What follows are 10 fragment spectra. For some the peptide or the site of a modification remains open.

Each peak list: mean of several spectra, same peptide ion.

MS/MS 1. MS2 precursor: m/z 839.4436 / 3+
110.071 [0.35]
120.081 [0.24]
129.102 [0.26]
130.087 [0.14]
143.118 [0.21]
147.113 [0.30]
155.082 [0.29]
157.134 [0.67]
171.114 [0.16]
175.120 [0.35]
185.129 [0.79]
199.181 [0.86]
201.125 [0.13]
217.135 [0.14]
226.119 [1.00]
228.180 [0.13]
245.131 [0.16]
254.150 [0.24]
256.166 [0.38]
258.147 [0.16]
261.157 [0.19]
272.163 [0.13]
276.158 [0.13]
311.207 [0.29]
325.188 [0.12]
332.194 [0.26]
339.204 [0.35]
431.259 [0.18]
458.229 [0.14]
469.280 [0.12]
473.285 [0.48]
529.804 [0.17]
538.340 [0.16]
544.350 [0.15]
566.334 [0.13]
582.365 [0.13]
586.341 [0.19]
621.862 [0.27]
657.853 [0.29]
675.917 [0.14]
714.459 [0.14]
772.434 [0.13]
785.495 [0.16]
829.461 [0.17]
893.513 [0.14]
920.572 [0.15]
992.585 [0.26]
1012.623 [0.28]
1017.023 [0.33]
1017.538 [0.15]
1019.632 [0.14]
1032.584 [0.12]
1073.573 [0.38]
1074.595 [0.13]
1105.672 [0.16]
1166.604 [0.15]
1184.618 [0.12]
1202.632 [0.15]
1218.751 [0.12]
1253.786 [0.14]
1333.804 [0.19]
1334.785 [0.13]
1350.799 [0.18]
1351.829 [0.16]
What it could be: {"ALAVEPQILLLDEPFGALDAQVR plus a potassium ion in place of a proton (+37.956 Da), site not determined": 0.90}
Peaks accounted for:
imm(F)	120.08
a2	157.13
y1	175.12
b2	185.13
b3	256.17
int. PQI	339.20
y4	473.29
y7	772.43
y8	829.46
y18 2+	1017.02
y18 2+ isotope	1017.54
y10	1073.57
y21 2+	1166.60
y11-H2O	1184.62
y11	1202.63

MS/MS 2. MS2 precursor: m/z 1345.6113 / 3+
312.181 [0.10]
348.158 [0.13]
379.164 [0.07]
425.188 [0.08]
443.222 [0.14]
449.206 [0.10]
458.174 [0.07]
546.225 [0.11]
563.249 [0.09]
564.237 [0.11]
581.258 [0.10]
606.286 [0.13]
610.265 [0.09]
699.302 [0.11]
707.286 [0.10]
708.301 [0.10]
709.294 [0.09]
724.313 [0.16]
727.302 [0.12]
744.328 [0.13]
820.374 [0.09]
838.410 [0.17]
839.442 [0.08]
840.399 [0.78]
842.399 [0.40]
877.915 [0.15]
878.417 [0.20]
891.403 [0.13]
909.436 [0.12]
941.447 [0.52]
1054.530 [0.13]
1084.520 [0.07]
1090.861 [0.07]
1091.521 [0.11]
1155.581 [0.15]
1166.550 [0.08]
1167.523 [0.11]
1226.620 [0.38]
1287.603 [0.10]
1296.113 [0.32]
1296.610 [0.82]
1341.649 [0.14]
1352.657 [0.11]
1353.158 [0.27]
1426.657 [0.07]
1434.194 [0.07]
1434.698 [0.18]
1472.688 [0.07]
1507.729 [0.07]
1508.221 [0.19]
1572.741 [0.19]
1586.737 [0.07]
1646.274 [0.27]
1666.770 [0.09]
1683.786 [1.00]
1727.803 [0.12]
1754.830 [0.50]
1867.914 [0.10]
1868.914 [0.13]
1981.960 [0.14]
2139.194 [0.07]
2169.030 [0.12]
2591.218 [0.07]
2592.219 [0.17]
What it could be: {"YTTTNYFEFYLPYYWN[Deamidated]IAPNMDATITPHYMHR": 0.99}
Peaks accounted for:
y2	312.18
b3-H2O	348.16
int. TNY	379.16
int. NYF	425.19
y3	443.22
b4-H2O	449.21
int. PNMD	458.17
b5-H2O	563.25
b5-NH3	564.24
b5	581.26
y4	606.29
int. PYYW	610.27
b6-NH3	727.30
b6	744.33
y6	840.40
y14 2+	842.40
y15 2+	877.92
y15 2+ isotope	878.42
b7	891.40
y7	941.45
y8	1054.53
y9	1155.58
y19 2+	1166.55
b9	1167.52
y10	1226.62
y21-H2O 2+	1287.60
y21 2+	1296.61
y11	1341.65
y22 2+	1353.16
b11-NH3	1426.66
y23 2+	1434.70
y12	1472.69
y24 2+	1508.22
y25 2+	1572.74
y13	1586.74
y26 2+	1646.27
y14-NH3	1666.77
y14	1683.79
y27 2+	1727.80
y15	1754.83
y16	1867.91
y16 isotope	1868.91
y18	2169.03
y21	2592.22

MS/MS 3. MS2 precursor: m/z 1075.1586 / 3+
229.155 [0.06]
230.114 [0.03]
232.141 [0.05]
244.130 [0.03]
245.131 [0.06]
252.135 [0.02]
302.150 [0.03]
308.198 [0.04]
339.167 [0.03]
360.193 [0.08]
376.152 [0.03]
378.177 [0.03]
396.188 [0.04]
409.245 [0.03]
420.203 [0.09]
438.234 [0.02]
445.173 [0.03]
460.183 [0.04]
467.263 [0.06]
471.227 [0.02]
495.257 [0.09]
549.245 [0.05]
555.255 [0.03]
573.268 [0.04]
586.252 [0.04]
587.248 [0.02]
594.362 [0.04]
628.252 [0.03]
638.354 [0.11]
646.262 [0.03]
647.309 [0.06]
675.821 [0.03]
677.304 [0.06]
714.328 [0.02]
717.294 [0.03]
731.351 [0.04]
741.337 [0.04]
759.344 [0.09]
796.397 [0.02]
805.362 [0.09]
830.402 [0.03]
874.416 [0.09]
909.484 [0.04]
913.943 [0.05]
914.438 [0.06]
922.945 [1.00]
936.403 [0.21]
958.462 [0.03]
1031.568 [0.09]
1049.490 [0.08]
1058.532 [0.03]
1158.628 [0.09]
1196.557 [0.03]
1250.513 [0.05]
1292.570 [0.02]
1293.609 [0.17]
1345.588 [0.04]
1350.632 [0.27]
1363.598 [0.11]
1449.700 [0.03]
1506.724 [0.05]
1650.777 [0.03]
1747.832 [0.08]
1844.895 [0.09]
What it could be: {"WTGWDIP[Oxidation]DYSAAPPGSGVGPFIMQQEGMGR": 0.75, "WTGWDIPDYSAAP[Oxidation]PGSGVGPFIMQQEGMGR": 0.25}
Peaks accounted for (first sequence):
int. SAA	230.11
y2	232.14
int. SGV	244.13
int. PF	245.13
int. PPG	252.14
int. GPF	302.15
int. PPGS	339.17
int. PPGSG	396.19
y4	420.20
int. TGWD	460.18
int. PPGSGV	495.26
y5	549.25
b5-H2O	628.25
b5	646.26
y11 2+	647.31
y12 2+	675.82
y6	677.30
a6	731.35
b6-H2O	741.34
b6	759.34
y7	805.36
y17 2+	874.42
y18-H2O 2+	913.94
y18-NH3 2+	914.44
y18 2+	922.95
y8	936.40
y19 2+	958.46
y9	1049.49
y10	1196.56
y11	1293.61
y12	1350.63
y13	1449.70
y14	1506.72
y16	1650.78
y17	1747.83
y18	1844.90

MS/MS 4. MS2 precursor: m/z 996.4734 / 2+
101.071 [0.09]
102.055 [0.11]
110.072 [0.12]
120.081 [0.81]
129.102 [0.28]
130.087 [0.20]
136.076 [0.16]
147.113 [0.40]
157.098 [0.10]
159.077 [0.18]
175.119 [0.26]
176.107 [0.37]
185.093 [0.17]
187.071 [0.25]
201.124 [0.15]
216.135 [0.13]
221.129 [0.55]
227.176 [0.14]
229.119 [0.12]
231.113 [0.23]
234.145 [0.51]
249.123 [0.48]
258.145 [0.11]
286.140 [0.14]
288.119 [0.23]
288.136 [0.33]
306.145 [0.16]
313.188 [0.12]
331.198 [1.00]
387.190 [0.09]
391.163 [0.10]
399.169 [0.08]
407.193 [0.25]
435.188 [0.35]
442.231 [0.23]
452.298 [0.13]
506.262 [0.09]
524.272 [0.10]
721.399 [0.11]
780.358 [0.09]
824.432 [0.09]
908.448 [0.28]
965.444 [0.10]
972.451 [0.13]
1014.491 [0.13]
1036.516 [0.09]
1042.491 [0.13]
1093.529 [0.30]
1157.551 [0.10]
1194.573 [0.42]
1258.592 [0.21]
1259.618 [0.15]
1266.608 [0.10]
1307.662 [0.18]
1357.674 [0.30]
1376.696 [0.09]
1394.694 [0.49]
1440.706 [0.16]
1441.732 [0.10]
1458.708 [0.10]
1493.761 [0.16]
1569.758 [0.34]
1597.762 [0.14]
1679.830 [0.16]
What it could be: {"FTGEVSLTGQPFVM[Oxidation]EPSK with a sodium ion in place of a proton (+21.982 Da) (unlocalised)": 0.99}
Peaks accounted for:
imm(Q)	101.07
imm(E)	102.06
imm(F)	120.08
y1-H2O	129.10
y1-NH3	130.09
y1	147.11
int. PS-CO	157.10
int. TG	159.08
int. PS	185.09
int. GE	187.07
int. SL	201.12
y2-H2O	216.14
a2	221.13
int. EV	229.12
b2-H2O	231.11
y2	234.15
b2	249.12
int. GEV	286.14
int. TGE	288.12
b3-H2O	288.14
b3	306.15
y3-H2O	313.19
y3	331.20
int. TGEV	387.19
a4	407.19
b4	435.19
y8-CH4SO	908.45
y8	972.45
y9-CH4SO	1036.52
y10-CH4SO	1093.53
y11-CH4SO	1194.57
y12-CH4SO	1307.66
y13-CH4SO	1394.69
y14-CH4SO	1493.76
b15-CH4SO	1597.76
y16-CH4SO	1679.83

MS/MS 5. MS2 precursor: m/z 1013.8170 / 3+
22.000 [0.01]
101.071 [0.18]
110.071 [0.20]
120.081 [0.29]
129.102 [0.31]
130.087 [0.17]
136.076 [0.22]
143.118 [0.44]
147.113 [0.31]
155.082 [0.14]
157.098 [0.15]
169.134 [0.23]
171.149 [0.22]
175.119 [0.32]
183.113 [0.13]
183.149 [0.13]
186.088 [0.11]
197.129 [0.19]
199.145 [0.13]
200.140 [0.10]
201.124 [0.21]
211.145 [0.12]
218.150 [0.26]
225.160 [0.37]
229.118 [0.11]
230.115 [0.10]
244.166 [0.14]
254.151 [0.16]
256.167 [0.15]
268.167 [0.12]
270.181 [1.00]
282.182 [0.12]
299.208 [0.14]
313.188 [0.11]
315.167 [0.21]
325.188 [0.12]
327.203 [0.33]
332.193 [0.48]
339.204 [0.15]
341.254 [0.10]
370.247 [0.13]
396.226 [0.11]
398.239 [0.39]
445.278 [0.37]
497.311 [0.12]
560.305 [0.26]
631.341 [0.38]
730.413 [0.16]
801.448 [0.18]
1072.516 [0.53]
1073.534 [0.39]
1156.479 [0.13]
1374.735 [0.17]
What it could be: {"VVGAM[Oxidation]SGPVAQYGDQEFTGAEQAVADINAK": 0.90}
Peaks accounted for:
imm(Q)	101.07
imm(F)	120.08
y1-H2O	129.10
y1-NH3	130.09
imm(Y)	136.08
y1	147.11
a2	171.15
b2	199.15
y2-H2O	200.14
y2-NH3	201.12
y2	218.15
int. TGA	230.12
int. GPV	254.15
b3	256.17
int. PVA	268.17
a4	299.21
y3-NH3	315.17
int. GPVA	325.19
b4	327.20
y3	332.19
int. PVAQ	396.23
y4	445.28
y5	560.31
y6	631.34
y7	730.41
y8	801.45

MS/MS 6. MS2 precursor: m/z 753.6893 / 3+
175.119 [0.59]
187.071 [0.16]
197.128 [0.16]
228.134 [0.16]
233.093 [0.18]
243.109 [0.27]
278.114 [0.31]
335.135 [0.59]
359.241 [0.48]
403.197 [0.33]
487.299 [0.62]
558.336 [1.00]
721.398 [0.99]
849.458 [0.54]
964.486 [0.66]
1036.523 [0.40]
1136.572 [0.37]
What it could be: {"YNGILN[Deamidated]QMGMTADQYAQALR": 0.90, "YNGILNQ[Deamidated]MGMTADQYAQALR": 0.05}
Peaks accounted for (first sequence):
y1	175.12
int. AD	187.07
int. MT	233.09
b2	278.11
b3	335.14
y3	359.24
y4	487.30
y5	558.34
y6	721.40
y7	849.46
y8	964.49
y10	1136.57

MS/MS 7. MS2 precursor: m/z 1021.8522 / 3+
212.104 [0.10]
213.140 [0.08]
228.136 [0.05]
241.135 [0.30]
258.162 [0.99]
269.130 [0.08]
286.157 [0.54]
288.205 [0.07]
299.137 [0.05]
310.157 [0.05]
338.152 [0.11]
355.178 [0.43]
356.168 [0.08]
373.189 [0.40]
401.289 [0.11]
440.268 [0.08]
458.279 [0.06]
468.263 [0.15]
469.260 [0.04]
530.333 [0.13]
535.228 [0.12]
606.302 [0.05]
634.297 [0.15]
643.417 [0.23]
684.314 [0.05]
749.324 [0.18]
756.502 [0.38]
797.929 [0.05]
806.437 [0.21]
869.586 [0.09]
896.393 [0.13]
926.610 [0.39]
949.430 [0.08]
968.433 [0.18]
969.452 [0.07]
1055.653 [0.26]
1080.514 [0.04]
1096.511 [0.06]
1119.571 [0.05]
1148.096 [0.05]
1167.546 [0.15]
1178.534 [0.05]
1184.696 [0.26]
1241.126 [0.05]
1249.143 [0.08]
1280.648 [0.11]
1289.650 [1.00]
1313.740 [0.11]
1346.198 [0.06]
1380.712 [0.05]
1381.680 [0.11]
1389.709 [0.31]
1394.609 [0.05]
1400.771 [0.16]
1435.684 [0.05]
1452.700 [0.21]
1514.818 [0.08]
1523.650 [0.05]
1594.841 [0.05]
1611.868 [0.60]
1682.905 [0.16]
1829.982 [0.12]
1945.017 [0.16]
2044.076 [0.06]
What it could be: {"WVSLPGEGGHVDFAPNSEEEGIILEILR": 0.99}
Peaks accounted for:
int. PN	212.10
a2	258.16
b2	286.16
y2	288.21
int. PNS	299.14
b3-H2O	355.18
b3	373.19
y3	401.29
b4-H2O	468.26
b4-H2O isotope	469.26
y4	530.33
int. PGEGGH	535.23
y5	643.42
y6	756.50
y14-NH3 2+	797.93
y14 2+	806.44
y7	869.59
y8	926.61
y9	1055.65
b11	1119.57
y21 2+	1148.10
y10	1184.70
y23 2+	1241.13
y24-H2O 2+	1280.65
y24 2+	1289.65
y11	1313.74
y25 2+	1346.20
y26-H2O 2+	1380.71
y26 2+	1389.71
y12	1400.77
b14	1452.70
y13	1514.82
y14-NH3	1594.84
y14	1611.87
y15	1682.91
y16	1829.98
y17	1945.02
y18	2044.08

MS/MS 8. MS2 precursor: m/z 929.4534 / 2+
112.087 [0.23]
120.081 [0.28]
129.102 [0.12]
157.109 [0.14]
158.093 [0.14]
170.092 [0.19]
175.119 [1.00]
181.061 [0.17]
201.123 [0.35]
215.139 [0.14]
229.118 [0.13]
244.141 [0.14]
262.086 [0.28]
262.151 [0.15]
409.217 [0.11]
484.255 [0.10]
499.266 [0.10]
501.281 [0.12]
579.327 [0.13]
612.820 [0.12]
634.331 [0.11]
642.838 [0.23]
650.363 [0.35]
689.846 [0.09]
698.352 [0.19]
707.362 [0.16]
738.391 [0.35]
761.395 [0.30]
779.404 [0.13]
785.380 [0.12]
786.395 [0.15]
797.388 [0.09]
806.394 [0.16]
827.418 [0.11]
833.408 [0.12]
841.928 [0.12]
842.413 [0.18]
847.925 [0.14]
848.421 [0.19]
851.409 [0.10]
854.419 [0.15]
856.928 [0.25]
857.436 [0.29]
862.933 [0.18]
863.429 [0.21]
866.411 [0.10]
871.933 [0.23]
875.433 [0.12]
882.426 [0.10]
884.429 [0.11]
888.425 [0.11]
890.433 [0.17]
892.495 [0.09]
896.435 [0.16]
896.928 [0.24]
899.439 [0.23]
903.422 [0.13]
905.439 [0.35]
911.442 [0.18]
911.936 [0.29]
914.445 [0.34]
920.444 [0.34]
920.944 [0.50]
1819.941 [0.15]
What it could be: {"DLSEELQILEAGLFSR + a potassium ion in place of a proton (+37.956 Da) (site open)": 0.99}
Peaks accounted for:
imm(R-NH3)	112.09
imm(F)	120.08
y1-H2O	157.11
y1-NH3	158.09
y1	175.12
a2	201.12
b2	229.12
y2-H2O	244.14
y2	262.15
y3	409.22
y5	579.33
y11-NH3 2+	634.33
y11 2+	642.84
y6	650.36
y12-H2O 2+	698.35
y12 2+	707.36
y14-H2O 2+	806.39
y15-H2O 2+	862.93
y15-NH3 2+	863.43
y15 2+	871.93
b8-NH3	911.44
precursor-H2O 2+	920.44
precursor-NH3 2+	920.94

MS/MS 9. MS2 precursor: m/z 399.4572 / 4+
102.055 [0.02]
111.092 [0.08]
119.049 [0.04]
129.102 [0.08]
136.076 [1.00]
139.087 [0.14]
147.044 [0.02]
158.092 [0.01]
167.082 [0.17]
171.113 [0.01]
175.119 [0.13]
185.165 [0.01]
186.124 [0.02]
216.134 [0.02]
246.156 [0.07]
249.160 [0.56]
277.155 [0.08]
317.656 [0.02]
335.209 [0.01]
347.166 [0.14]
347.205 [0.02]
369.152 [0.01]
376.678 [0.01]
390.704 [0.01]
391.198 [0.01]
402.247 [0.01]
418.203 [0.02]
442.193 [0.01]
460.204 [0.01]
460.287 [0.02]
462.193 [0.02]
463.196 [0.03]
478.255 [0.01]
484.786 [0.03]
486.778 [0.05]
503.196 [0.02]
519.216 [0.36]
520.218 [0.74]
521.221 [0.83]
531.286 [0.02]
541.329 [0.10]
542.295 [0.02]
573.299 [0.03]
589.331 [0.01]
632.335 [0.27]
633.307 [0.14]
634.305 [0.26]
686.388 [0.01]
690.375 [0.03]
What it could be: {"YDSKEPGKTELATR": 0.90}
Peaks accounted for:
imm(E)	102.06
imm(Y)	136.08
y1-NH3	158.09
y1	175.12
y3	347.21
int. DSKE	460.20
y4	460.29
y9 2+	486.78
y10-H2O 2+	542.30
y5	589.33
y6	690.38

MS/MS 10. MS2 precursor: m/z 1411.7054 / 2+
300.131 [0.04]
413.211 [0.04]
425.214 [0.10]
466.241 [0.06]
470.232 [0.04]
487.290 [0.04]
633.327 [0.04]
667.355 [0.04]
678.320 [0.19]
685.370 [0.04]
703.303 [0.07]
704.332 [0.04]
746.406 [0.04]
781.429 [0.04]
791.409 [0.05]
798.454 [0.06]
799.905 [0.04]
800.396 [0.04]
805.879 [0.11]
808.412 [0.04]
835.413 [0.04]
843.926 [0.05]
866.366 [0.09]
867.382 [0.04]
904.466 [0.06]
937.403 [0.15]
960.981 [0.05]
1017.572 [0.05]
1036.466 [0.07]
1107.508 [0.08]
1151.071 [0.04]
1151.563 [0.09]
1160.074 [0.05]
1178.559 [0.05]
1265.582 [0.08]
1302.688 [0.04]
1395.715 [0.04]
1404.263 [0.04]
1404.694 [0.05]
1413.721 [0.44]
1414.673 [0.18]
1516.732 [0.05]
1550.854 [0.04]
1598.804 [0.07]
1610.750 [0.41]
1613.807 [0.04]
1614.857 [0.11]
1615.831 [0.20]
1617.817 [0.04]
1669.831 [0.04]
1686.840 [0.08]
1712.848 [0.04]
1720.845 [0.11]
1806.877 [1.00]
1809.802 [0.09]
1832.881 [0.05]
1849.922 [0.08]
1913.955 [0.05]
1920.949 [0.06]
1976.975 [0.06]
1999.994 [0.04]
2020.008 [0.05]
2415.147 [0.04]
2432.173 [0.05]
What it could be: {"VVAYAVQN[Deamidated]GIPVPTFSAAVAYYDSYR": 0.90}
Peaks accounted for:
y3	425.21
y5	703.30
y14 2+	805.88
y6	866.37
y6 isotope	867.38
y7	937.40
y8	1036.47
y9	1107.51
y21-H2O 2+	1151.07
y21-NH3 2+	1151.56
y21 2+	1160.07
y10	1178.56
y11	1265.58
y14	1610.75
y16	1806.88
y18	1976.98

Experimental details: Source organism: Escherichia coli. Tandem mass spectra were obtained by HCD.